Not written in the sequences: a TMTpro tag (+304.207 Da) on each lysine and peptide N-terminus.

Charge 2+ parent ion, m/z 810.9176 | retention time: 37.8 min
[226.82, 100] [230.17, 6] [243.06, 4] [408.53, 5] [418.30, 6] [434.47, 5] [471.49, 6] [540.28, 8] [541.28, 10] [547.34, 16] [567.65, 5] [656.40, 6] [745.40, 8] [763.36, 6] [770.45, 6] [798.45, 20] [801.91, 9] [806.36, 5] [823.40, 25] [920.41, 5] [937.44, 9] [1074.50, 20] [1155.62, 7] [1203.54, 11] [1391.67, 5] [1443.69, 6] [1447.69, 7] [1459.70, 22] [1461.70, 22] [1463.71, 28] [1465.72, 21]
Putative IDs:
1. LEHNPGEYTTR (prob. 0.99)
Modifications: only the fixed ones | Theoretical neutral mass: 1619.8228 Da | Error: -1.3 ppm | Matched intensity: 36% | Bond coverage: 5 of 10 | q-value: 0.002 | Protein: Transcription termination factor Rho (rho, Q6MRL2) | Residues: 311-321 | Observed mass: 1619.821 Da
Interpreted peaks: y(4) at 540.28, y(7) at 823.40, y(8) at 937.44, y(9) at 1074.50, y(10) at 1203.54, b(1) at 418.30, b(2) at 547.34, b(4) at 798.45, b(7)^2 at 541.28, y(7)-NH3 at 806.36, y(8)-NH3 at 920.41, a(3) at 656.40, p-H2O^2 at 801.91

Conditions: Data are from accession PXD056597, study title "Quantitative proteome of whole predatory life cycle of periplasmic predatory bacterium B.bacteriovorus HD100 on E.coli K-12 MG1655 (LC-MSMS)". The material is from Bdellovibrio bacteriovorus HD100. Recorded for this sample: strain: HD100 and K-12 MG1655; material: cell pellet; genotype: wild type; medium: Ca/HEPES buffer. Protein digestion was performed with trypsin. Instrument = Orbitrap Fusion Lumos.